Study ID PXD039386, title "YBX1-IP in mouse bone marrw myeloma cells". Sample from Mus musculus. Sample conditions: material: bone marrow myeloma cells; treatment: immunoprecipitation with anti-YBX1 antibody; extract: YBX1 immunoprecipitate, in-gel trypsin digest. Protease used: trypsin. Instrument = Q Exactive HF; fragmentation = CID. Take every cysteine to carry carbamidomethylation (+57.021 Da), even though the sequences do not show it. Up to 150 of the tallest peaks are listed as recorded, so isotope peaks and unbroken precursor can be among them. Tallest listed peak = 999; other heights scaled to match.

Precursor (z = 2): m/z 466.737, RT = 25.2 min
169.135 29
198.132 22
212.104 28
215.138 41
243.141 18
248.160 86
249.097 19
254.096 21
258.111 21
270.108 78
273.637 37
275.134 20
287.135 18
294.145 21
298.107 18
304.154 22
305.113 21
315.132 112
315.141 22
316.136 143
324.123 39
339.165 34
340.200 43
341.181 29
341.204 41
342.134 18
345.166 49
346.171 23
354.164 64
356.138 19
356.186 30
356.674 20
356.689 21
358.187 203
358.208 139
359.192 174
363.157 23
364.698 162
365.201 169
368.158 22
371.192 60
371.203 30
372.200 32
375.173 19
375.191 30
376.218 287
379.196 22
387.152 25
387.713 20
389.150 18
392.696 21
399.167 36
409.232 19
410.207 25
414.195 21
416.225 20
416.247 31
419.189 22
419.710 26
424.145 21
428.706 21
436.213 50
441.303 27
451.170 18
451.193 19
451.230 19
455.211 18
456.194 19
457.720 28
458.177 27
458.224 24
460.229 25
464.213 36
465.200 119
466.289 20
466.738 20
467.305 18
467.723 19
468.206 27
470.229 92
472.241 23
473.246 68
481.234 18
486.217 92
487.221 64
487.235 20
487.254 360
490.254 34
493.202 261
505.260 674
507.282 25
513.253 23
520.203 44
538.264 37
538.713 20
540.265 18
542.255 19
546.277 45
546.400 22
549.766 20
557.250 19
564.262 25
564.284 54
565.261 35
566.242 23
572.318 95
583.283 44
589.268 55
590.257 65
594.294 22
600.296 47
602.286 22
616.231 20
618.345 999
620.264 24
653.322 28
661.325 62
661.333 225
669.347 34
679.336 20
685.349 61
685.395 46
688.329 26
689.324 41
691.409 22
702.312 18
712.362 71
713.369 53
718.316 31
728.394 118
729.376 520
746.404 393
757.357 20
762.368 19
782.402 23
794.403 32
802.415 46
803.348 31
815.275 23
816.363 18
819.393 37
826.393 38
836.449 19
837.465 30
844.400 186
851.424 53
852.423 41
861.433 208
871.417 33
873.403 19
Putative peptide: ADQLEQTK
P(correct): 99%
Chemical formula: C38H65N11O16 | Monoisotopic mass: 931.4611 Da | Intensity explained: 47% | Backbone bonds with an ion: 6 of 7 | Precursor neutral mass: 931.459 Da
Explained peaks: 248.160 is y2, 376.218 is y3, 505.260 is y4, 618.345 is y5, 746.404 is y6, 861.433 is y7, 315.132 is b3, 557.250 is b5, 358.208 is y3-H2O, 487.254 is y4-H2O, 728.394 is y6-H2O, 729.376 is y6-NH3, 364.698 is y6-H2O^2, 844.400 is y7-NH3, 298.107 is b3-NH3, 410.207 is b4-H2O, 287.135 is a3, 466.738 is p^2, 371.192 is QLE internal, 472.241 is LEQT internal, 486.217 is DQLE internal